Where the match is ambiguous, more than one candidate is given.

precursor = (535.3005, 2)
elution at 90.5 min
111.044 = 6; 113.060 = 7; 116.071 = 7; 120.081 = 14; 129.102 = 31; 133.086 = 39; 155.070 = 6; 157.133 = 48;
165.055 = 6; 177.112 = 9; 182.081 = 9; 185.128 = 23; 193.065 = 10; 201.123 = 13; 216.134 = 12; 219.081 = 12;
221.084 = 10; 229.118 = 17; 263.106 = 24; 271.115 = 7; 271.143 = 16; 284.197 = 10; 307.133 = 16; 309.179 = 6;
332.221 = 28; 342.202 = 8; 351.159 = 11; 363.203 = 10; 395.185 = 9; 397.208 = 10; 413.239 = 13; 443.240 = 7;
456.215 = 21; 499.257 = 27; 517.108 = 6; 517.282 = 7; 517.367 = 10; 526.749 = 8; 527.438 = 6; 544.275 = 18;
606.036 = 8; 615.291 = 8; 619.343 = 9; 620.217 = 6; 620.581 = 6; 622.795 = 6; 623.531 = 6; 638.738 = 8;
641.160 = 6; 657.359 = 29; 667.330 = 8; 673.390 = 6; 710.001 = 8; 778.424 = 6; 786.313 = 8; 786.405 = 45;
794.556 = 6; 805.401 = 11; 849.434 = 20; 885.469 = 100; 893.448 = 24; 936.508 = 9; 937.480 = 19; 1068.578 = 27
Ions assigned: 182.081 [y1]; 397.208 [y3]; 544.275 [y4]; 657.359 [y5]; 786.405 [y6]; 885.469 [y7]; 443.240 [y7^2]; 185.128 [b2]; 284.197 [b3]; 413.239 [b4]; 673.390 [b6]; 157.133 [a2]; 342.202 [internal-IVE]; 363.203 [internal-FSK]; 120.081 [imm. F]
Peptide matches:
1. AIVEIFSKY - firm
Modifications: none | Calculated mass: 1068.5855 Da | Error: +0.8 ppm | Matched intensity: 37% | Bond coverage: 6 of 8 | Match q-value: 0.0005 | Source protein: LIM domain and actin-binding protein 1 (LIMA1, Q9UHB6) | Protein positions: 33-41 | Protein's organism: Homo sapiens | Neutral mass: 1068.586 Da | Residues whose order the peaks leave open: A1-I2, S7-K8

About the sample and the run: Sample source (organism): Homo sapiens. Experimental condition: strain: CAMA-1; material: cell line; health: breast adenocarcinoma (HR+); treatment: abemaciclib. Prep note: protease digestion skipped. The spectra were recorded on LTQ FT.